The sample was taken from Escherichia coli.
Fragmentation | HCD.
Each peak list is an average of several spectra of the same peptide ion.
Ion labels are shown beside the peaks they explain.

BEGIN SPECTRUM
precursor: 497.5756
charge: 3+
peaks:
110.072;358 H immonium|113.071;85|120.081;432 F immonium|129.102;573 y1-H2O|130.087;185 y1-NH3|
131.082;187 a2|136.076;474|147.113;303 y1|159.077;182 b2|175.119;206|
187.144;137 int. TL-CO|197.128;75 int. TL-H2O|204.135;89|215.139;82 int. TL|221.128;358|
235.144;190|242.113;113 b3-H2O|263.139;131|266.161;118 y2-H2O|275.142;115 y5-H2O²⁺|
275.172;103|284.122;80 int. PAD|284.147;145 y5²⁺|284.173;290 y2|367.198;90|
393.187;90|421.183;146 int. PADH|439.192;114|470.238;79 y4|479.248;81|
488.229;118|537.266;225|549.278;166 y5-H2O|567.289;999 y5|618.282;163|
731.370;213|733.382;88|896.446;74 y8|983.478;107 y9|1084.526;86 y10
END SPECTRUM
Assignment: ASTFTSDTLPADHK
Confidence: very strong, 99%
Close rivals: none found
PTMs: none
Calculated monoisotopic mass: 1489.7049 Da
Matched intensity: 64%
Residues whose order the peaks leave open: A1-S2, T3-F4, D7-L9, A11-D12